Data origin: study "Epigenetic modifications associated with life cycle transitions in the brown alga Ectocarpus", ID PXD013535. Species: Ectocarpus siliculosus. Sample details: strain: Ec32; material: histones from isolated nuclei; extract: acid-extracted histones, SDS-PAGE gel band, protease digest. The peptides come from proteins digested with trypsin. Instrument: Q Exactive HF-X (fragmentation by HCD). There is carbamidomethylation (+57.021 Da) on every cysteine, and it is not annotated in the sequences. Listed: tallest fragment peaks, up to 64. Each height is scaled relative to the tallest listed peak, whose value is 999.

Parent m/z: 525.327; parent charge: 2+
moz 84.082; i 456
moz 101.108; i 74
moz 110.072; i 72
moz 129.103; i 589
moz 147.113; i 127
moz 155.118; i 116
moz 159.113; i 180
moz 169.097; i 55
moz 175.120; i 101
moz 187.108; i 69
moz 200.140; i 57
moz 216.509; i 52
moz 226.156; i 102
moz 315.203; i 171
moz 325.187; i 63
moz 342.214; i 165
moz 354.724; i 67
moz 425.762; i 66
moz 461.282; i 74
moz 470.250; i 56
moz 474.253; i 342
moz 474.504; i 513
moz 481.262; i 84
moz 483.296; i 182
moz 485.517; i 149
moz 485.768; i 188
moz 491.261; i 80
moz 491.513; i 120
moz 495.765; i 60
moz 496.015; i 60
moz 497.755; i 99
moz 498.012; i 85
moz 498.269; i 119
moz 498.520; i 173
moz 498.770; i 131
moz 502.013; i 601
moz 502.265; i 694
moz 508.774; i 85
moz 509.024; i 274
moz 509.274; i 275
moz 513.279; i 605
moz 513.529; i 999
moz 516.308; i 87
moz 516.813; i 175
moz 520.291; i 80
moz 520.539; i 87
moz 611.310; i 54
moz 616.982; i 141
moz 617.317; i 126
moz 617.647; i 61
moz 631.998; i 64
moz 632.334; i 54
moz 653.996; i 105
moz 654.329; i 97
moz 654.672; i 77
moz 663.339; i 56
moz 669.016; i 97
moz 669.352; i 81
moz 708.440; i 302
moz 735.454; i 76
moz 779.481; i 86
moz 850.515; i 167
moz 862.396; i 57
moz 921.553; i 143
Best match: KAAAPKPAPAK
Match confidence: 99%
Could also be: none in contention
Modifications: none | Calculated mass: 1048.6393 Da | Explained intensity: 28% | Bonds covered: 7 of 10 | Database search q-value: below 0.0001 | Organism: Ectocarpus siliculosus | Measured neutral mass: 1048.639 Da | Residues the ladder does not order: P5-K6, P7-A8, P9-A10
Fragment matches: 147.11: y1, 315.20: y3, 483.30: y5, 708.44: y7, 354.72: y7 2+, 779.48: y8, 850.52: y9, 425.76: y9 2+, 921.55: y10, 461.28: y10 2+, 200.14: b2, 342.21: b4, 735.45: b8, 129.10: y1-H2O, 325.19: b4-NH3, 101.11: a1, 516.81: precursor-NH3 2+, 84.08: imm. K-NH3